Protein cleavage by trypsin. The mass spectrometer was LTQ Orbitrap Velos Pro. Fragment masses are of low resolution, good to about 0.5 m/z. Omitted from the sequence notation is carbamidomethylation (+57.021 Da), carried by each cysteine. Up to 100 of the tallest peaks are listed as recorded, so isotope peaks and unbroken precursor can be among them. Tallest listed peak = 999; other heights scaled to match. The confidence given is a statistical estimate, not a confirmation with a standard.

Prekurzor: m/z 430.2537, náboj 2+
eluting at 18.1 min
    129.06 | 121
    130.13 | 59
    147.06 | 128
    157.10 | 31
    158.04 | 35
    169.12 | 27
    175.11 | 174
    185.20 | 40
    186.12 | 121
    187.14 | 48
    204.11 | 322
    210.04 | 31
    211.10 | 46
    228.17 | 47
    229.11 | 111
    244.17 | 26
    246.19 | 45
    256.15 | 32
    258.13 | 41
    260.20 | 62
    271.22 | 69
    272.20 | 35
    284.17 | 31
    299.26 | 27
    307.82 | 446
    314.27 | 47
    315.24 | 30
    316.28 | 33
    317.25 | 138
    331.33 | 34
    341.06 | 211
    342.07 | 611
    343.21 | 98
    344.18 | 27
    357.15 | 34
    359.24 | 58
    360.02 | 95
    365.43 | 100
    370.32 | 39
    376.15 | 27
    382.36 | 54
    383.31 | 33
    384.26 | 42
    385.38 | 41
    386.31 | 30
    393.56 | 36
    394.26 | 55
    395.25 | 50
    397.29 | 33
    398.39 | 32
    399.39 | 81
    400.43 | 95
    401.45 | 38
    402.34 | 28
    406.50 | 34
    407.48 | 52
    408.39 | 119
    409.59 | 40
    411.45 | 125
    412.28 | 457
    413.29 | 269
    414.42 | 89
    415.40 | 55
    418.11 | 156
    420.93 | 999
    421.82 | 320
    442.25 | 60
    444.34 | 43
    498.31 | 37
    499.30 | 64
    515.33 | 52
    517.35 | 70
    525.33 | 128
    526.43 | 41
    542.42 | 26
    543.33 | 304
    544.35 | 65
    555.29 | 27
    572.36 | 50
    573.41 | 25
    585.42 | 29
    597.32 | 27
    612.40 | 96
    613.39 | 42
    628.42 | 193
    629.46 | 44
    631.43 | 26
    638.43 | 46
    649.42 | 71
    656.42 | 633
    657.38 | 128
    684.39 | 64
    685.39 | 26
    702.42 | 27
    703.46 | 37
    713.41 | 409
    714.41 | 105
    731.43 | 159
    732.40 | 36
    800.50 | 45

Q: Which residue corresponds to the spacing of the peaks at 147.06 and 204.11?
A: Observed 57.05, residue mass 57.02, matched to glycine (G).

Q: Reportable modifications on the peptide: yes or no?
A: Nope.

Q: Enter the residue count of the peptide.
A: The peptide is 8 residues long.

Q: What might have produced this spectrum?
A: RGEVTIGK [0.99]

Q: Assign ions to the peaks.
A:
- a1 or y1-H2O, 129.06
- y1, 147.06
- a2 or y2-H2O, 186.12
- y2, 204.11
- y3-H2O, 299.26
- y3, 317.25
- b3, 343.21
- p-H2O^2, 420.93
- b4, 442.25
- y5-H2O, 499.30
- y5, 517.35
- b5-H2O, 525.33
- b5-H2O 13C, 526.43
- b5, 543.33
- b5 13C, 544.35
- y6-H2O or a6, 628.42
- b6-H2O, 638.43
- b6, 656.42
- b6 13C, 657.38
- y7, 703.46
- b7, 713.41
- b7 13C, 714.41

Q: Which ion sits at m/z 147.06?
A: The identity of the m/z 147.06 peak is y1: the last residue (K), charge 1+.

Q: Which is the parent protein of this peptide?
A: DNA ADP-ribosyl glycohydrolase (darG, O53605), residues 52 to 59.

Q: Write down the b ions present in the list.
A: b3, b4, b5, b6 and b7.

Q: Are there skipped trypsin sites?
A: 1, on the C-terminal side of R1.